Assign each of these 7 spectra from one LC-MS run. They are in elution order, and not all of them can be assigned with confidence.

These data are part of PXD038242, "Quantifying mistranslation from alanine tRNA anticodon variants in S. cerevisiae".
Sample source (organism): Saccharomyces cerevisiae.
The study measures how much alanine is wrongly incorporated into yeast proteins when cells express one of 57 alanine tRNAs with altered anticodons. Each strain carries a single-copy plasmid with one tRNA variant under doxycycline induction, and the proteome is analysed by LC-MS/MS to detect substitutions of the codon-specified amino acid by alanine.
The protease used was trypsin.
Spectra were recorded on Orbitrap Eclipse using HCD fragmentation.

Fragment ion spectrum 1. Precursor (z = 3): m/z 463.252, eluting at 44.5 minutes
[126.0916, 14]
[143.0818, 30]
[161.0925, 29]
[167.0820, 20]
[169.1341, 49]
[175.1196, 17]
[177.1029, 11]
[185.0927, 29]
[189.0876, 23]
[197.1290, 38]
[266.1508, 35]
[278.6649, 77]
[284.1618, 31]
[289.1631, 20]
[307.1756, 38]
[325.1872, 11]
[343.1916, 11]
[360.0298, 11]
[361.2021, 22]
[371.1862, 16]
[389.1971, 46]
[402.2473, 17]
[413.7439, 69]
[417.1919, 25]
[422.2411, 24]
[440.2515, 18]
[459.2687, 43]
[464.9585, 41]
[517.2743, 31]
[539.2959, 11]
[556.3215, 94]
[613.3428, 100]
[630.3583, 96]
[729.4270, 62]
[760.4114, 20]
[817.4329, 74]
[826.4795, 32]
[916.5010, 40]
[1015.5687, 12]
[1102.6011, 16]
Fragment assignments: 175.1196 y1, 289.1631 y2, 459.2687 y3, 556.3215 y4, 278.6649 y4²⁺, 613.3428 y5, 307.1756 y5²⁺, 760.4114 y6, 817.4329 y7, 916.5010 y8, 1015.5687 y9, 1102.6011 y10, 189.0876 b2, 539.2959 y4-NH3, 161.0925 a2, 167.0820 int. PS-H2O, 185.0927 int. PS, 266.1508 int. PSV-H2O, 284.1618 int. PSV, 325.1872 int. GPK[Acetyl], 440.2515 int. PSVVG, 126.0916 imm K(ac)-NH3
Possible sequences:
1. STPSVVGFGPK[Acetyl]NR [firm]
Neutral mass: 1386.734 Da
Probable co-eluting peptide: VPVIDLNR, charge 2, m/z 463.28; its peaks: 197.1290 b2, 402.2473 y3, 517.2743 y4, 630.3583 y5, 729.4270 y6, 826.4795 y7

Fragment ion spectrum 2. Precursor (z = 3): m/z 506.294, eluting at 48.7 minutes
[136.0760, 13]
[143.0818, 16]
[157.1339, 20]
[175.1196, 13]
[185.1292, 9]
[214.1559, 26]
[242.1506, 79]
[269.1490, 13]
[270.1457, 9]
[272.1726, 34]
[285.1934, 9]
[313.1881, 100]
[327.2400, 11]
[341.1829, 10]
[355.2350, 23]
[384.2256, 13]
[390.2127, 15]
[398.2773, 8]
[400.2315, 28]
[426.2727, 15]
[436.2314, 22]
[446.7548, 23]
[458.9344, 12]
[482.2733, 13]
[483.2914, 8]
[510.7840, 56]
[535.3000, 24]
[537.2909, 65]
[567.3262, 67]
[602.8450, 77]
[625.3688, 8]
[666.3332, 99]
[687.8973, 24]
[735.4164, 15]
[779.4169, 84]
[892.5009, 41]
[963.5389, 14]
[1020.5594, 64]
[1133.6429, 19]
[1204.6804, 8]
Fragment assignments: 175.1196 y1, 272.1726 y2, 400.2315 y3, 537.2909 y4, 269.1490 y4²⁺, 666.3332 y5, 779.4169 y6, 390.2127 y6²⁺, 892.5009 y7, 446.7548 y7²⁺, 963.5389 y8, 482.2733 y8²⁺, 1020.5594 y9, 510.7840 y9²⁺, 1133.6429 y10, 567.3262 y10²⁺, 1204.6804 y11, 602.8450 y11²⁺, 687.8973 y12²⁺, 458.9344 y12³⁺, 143.0818 b2, 313.1881 b3, 384.2256 b4, 625.3688 b7, 426.2727 b9²⁺, 285.1934 a3, 157.1339 int. AL-CO, 185.1292 int. AL, 214.1559 int. AK[Acetyl]-CO, 242.1506 int. AK[Acetyl], 355.2350 int. K[Acetyl]AL
Possible sequences:
1. AAK[Acetyl]ALGALIEHQPR [firm]
Neutral mass: 1515.860 Da

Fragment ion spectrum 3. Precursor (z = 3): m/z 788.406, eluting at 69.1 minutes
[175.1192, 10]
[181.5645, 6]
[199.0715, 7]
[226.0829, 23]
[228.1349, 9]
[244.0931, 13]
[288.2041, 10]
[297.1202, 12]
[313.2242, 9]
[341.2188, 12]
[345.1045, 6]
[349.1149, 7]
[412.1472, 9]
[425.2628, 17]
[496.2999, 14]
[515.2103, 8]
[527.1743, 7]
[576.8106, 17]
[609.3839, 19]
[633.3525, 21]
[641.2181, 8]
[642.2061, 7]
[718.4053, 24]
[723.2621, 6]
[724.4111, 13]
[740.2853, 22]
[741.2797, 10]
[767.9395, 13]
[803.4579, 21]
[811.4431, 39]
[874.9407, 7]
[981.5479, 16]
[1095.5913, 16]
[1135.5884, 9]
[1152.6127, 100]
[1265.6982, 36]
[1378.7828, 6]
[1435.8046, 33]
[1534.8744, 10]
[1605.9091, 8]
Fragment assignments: 175.1192 y1, 288.2041 y2, 425.2628 y3, 496.2999 y4, 609.3839 y5, 724.4111 y6, 811.4431 y7, 981.5479 y8, 1095.5913 y9, 1152.6127 y10, 576.8106 y10²⁺, 1265.6982 y11, 633.3525 y11²⁺, 1378.7828 y12, 1435.8046 y13, 718.4053 y13²⁺, 1534.8744 y14, 767.9395 y14²⁺, 1605.9091 y15, 803.4579 y15²⁺, 244.0931 b2, 1135.5884 y10-NH3, 226.0829 b2-H2O, 297.1202 b3-H2O, 412.1472 b4-H2O, 527.1743 b5-H2O, 641.2181 b6-H2O, 642.2061 b6-NH3, 740.2853 b7-H2O, 228.1349 int. AVG, 341.2188 int. AVGL, 345.1045 int. DDN
Possible sequences:
1. ENADDNVAVGLIGNK[Acetyl]SDLAHLR [firm]
Neutral mass: 2362.196 Da

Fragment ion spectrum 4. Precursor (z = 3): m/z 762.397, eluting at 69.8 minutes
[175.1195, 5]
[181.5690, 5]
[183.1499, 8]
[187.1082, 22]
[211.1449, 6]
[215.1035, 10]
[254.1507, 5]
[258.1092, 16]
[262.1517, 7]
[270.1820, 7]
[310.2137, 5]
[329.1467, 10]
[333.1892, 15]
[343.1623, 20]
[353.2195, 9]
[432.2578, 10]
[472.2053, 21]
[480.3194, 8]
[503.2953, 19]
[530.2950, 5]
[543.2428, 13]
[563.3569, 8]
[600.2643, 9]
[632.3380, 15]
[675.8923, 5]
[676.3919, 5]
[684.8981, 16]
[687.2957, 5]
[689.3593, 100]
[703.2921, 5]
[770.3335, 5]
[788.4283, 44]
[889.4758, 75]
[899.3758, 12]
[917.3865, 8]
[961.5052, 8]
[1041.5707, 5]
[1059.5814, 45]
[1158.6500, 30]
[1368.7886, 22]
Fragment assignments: 175.1195 y1, 262.1517 y2, 333.1892 y3, 432.2578 y4, 503.2953 y5, 632.3380 y6, 689.3593 y7, 788.4283 y8, 889.4758 y9, 1059.5814 y10, 530.2950 y10²⁺, 1158.6500 y11, 1368.7886 y13, 684.8981 y13²⁺, 215.1035 b2, 343.1623 b3, 472.2053 b4, 543.2428 b5, 600.2643 b6, 687.2957 b7, 917.3865 b9, 1041.5707 y10-H2O, 675.8923 y13-H2O²⁺, 770.3335 b8-H2O, 899.3758 b9-H2O, 187.1082 a2, 183.1499 int. PI-CO, 211.1449 int. PI, 258.1092 int. QE, 270.1820 int. VK[Acetyl], 310.2137 int. PIV, 329.1467 int. QEA, 480.3194 int. PIVK[Acetyl], 676.3919 y13-H2O²⁺+i
Possible sequences:
1. DVQEAGSTEPIVK[Acetyl]TVGEAVASR [firm]
Neutral mass: 2284.169 Da

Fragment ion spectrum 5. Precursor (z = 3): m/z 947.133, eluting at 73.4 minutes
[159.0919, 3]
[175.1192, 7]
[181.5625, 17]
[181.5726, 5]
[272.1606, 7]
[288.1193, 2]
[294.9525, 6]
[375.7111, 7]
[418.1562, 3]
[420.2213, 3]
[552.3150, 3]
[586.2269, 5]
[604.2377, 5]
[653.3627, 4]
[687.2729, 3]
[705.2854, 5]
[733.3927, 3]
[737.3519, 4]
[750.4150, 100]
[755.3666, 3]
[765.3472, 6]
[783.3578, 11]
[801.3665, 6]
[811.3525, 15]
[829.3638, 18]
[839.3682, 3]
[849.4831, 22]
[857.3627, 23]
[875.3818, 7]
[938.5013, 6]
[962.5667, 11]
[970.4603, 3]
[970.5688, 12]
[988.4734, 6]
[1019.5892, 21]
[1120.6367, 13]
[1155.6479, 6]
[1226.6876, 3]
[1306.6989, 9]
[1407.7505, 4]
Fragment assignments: 175.1192 y1, 552.3150 y4, 653.3627 y5, 750.4150 y6, 375.7111 y6²⁺, 849.4831 y7, 962.5667 y8, 1019.5892 y9, 1120.6367 y10, 1306.6989 y12, 1407.7505 y13, 418.1562 b5, 604.2377 b6, 705.2854 b7, 875.3818 b8, 988.4734 b9, 733.3927 y6-NH3, 586.2269 b6-H2O, 687.2729 b7-H2O, 970.4603 b9-H2O, 272.1606 int. TK[Acetyl], 288.1193 int. TGE, 159.0919 imm W
Possible sequences:
1. DTGSGWTK[Acetyl]INNDTTGETGLVPTTYIR [firm]
Neutral mass: 2838.377 Da

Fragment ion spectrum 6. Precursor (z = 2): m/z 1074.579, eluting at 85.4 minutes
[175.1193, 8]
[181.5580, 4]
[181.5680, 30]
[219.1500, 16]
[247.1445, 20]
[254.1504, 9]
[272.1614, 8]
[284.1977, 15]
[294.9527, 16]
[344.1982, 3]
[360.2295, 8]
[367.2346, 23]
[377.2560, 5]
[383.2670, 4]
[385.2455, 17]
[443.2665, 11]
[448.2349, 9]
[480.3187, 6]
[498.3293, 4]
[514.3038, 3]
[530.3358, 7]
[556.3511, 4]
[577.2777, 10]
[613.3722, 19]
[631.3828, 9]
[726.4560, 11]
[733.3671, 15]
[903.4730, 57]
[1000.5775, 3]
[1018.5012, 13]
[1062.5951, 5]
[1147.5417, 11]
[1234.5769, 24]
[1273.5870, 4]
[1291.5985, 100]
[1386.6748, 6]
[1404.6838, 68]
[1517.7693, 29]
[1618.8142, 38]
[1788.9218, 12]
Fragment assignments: 175.1193 y1, 448.2349 y3, 577.2777 y4, 733.3671 y6, 903.4730 y8, 1018.5012 y9, 1147.5417 y10, 1234.5769 y11, 1291.5985 y12, 1404.6838 y13, 1517.7693 y14, 1618.8142 y15, 1788.9218 y16, 247.1445 b2, 360.2295 b3, 530.3358 b4, 631.3828 b5, 1273.5870 y12-H2O, 1386.6748 y13-H2O, 613.3722 b5-H2O, 726.4560 b6-H2O, 219.1500 a2, 254.1504 int. K[Acetyl]T-H2O, 272.1614 int. K[Acetyl]T, 284.1977 int. IK[Acetyl], 367.2346 int. IK[Acetyl]T-H2O, 383.2670 int. VIK[Acetyl], 385.2455 int. IK[Acetyl]T, 498.3293 int. IK[Acetyl]TI
Possible sequences:
1. FVIK[Acetyl]TIIGSEDGLGVEC[Carbamidomethyl]LR [firm]
Neutral mass: 2147.143 Da

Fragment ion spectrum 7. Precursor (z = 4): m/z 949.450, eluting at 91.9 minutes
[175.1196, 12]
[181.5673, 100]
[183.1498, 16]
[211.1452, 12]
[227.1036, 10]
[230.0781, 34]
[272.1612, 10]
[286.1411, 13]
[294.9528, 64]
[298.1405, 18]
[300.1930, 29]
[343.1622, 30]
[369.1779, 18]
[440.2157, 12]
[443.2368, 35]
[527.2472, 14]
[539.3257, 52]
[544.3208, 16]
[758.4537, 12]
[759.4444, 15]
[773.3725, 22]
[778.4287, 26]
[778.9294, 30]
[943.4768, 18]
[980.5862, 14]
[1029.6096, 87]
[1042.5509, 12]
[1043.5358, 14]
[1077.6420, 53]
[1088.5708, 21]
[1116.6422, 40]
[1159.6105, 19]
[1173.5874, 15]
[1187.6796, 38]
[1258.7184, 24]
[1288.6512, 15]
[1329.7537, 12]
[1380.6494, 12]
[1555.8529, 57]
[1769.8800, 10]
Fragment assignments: 175.1196 y1, 544.3208 y5, 758.4537 y7, 1088.5708 y10, 1159.6105 y11, 1288.6512 y12
Possible sequences:
1. AMDYVLDDNADEGLALLDESDAK[Acetyl]EASDQTINALAR [tentative]
Neutral mass: 3793.771 Da
Probable co-eluting peptide: NDIPEAAASPPSLLSFLR, charge 2, m/z 949.51; its peaks: 230.0781 b2, 343.1622 b3, 440.2157 b4, 1029.6096 y9, 1116.6422 y10, 1187.6796 y11, 1258.7184 y12, 1329.7537 y13, 1555.8529 y15